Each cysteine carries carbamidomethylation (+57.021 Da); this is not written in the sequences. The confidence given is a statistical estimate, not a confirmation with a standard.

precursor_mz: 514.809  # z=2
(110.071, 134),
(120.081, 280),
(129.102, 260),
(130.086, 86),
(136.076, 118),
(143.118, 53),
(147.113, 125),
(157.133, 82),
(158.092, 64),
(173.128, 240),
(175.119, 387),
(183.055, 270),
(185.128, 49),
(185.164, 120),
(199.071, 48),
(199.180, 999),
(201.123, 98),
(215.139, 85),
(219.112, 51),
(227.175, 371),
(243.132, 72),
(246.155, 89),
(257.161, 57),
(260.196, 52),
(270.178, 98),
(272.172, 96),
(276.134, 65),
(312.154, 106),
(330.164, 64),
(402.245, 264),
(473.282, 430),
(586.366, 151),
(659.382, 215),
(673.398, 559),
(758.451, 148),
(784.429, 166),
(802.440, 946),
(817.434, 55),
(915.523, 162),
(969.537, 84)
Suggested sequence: LLESLAGAVR - 99%
Modifications: none
Molecular formula: C45H81N13O14
Theoretical neutral mass: 1027.6026 Da
Backbone bonds with an ion: 7 of 9
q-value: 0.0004
Precursor neutral mass: 1027.603 Da
Stretches of unproven order: G7-V9
Assigned peaks:
(110.071, 134) unknown,
(120.081, 280) unknown,
(129.102, 260) unknown,
(130.086, 86) unknown,
(136.076, 118) unknown,
(143.118, 53) unknown,
(147.113, 125) unknown,
(157.133, 82) int LA-CO,
(158.092, 64) y1-NH3,
(173.128, 240) int SL-CO,
(175.119, 387) y1,
(183.055, 270) unknown,
(185.128, 49) int LA,
(185.164, 120) unknown,
(199.071, 48) unknown,
(199.180, 999) a2,
(201.123, 98) int SL,
(215.139, 85) int LE-CO,
(219.112, 51) unknown,
(227.175, 371) b2,
(243.132, 72) int LE,
(246.155, 89) unknown,
(257.161, 57) y2-NH3,
(260.196, 52) unknown,
(270.178, 98) unknown,
(272.172, 96) unknown,
(276.134, 65) unknown,
(312.154, 106) int LES-H2O,
(330.164, 64) int LES,
(402.245, 264) y4,
(473.282, 430) y5,
(586.366, 151) y6,
(659.382, 215) unknown,
(673.398, 559) y7,
(758.451, 148) unknown,
(784.429, 166) y8-H2O,
(802.440, 946) y8,
(817.434, 55) unknown,
(915.523, 162) y9,
(969.537, 84) unknown

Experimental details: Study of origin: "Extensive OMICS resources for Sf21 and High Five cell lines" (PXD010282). The study's record names Spodoptera frugiperda and Trichoplusia ni. Recorded for this sample: strain: Sf21; material: cells; extract: tryptic peptides, high pH reversed-phase prefractionated; method: MaxQuant Andromeda peak list, HCD FTMS. Peptides were generated by digestion with trypsin. Fragment peaks have been charge-reduced to 1+ wherever their charge could be determined.